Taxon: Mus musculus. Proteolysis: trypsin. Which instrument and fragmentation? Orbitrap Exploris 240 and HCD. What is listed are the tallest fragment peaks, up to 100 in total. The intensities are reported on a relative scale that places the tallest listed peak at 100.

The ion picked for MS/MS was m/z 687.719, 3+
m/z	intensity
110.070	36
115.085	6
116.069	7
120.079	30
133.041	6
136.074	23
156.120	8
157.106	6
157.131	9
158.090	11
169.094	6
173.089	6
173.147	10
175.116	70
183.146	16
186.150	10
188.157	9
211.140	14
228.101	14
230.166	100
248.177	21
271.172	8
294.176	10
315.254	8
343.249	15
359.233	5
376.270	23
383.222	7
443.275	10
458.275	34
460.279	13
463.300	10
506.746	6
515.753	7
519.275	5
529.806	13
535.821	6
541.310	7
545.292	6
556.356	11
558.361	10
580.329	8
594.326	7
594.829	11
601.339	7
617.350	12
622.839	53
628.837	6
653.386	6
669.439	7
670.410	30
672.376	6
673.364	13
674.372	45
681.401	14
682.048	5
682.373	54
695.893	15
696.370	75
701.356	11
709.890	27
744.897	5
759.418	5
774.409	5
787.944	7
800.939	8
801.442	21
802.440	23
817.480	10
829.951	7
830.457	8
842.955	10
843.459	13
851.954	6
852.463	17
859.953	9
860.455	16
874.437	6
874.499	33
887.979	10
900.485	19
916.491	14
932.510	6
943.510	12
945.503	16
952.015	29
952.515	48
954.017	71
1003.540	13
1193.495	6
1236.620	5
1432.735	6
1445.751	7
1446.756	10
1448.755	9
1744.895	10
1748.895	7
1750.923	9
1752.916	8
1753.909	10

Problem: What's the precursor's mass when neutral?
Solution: 2060.135 Da, which is the difference m/z − 1.00728 multiplied by 3.

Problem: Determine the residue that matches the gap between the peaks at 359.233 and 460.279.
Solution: Delta = 101.046; match: threonine (T) (residue mass 101.048).

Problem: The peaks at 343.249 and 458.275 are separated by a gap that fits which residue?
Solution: The peaks are 115.026 apart, matching aspartate (D) with residue mass 115.027.

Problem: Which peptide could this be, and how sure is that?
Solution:
1) [+229.1629]-LDNEK[+229.1629]EGFPITAIR - 0.99

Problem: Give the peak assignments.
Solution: 120.079 imm F; 157.106 y1-H2O; 158.090 y1-NH3; 175.116 y1; 230.166 whole tag; 271.172 y2-NH3; 315.254 a1; 343.249 b1; 359.233 y3; 383.222 PITA internal; 458.275 b2; 460.279 y4; 529.806 b5(2+); 594.326 b6(2+); 601.339 NEK[+229.1629] internal; 622.839 b7(2+); 653.386 y6-NH3; 670.410 y6; 673.364 a4; 682.048 p-NH3(3+); 696.370 b8(2+); 701.356 b4; 744.897 b9(2+); 801.442 b10(2+); 802.440 y12(2+); 817.480 y7; 842.955 b11-H2O(2+); 843.459 b11-H2O(2+) isotope; 851.954 b11(2+); 859.953 y13(2+); 860.455 y13(2+) isotope; 874.499 y8; 1003.540 y9

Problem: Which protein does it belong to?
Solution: Cyclin-dependent kinase 12 (Cdk12, Q14AX6), residues 756 to 769; number of other genes with the same peptide: 1.

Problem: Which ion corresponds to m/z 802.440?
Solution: For m/z 802.440, the assignment is y12(2+): the last 12 residues (NEKEGFPITAIR), charge 2+.

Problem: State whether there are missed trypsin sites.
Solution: Total missed: 1 (after K5).

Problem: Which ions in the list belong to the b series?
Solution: b1, b2, b4, b5, b6, b7, b8, b9, b10 and b11.